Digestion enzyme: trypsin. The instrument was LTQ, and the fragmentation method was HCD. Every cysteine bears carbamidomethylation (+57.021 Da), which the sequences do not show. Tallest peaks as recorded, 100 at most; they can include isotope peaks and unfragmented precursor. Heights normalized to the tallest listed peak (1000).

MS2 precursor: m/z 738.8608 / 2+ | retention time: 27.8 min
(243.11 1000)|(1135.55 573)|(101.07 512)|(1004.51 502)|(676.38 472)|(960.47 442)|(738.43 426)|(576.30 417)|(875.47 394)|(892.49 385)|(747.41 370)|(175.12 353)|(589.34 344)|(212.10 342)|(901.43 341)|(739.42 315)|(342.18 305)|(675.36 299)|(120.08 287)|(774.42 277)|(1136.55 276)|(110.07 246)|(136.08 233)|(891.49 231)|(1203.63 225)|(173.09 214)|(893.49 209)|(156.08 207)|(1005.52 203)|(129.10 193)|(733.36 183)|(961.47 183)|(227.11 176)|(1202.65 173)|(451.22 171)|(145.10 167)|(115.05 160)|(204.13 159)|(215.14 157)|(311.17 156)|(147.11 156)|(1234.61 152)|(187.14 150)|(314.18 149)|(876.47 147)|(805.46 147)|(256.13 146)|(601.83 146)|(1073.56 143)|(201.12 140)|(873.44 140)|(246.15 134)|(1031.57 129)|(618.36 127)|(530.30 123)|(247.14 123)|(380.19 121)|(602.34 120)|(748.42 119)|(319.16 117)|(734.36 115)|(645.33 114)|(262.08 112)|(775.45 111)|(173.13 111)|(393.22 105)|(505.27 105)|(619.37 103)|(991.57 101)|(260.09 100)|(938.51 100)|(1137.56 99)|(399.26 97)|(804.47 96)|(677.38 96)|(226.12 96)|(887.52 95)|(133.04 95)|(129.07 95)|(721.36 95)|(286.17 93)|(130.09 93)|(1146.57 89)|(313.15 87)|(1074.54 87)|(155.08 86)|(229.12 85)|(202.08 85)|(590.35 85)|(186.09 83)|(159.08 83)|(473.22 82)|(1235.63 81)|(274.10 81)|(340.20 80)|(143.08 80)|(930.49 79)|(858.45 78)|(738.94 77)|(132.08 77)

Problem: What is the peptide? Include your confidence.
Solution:
1) GGQVMEQASPVFAR (prob. 90%)

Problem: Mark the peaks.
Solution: 101.07 is imm. Q, 115.05 is b2, 120.08 is imm. F, 175.12 is y1, 243.11 is b3, 246.15 is y2, 256.13 is int ASP, 314.18 is a4, 342.18 is b4, 393.22 is y3, 473.22 is b5, 589.34 is y5, 590.35 is y5 13C, 676.38 is y6, 677.38 is y6 13C, 747.41 is y7, 748.42 is y7 13C, 858.45 is y8-NH3, 875.47 is y8, 876.47 is y8 13C, 1004.51 is y9, 1005.52 is y9 13C, 1135.55 is y10, 1136.55 is y10 13C, 1137.56 is y10 13C2, 1234.61 is y11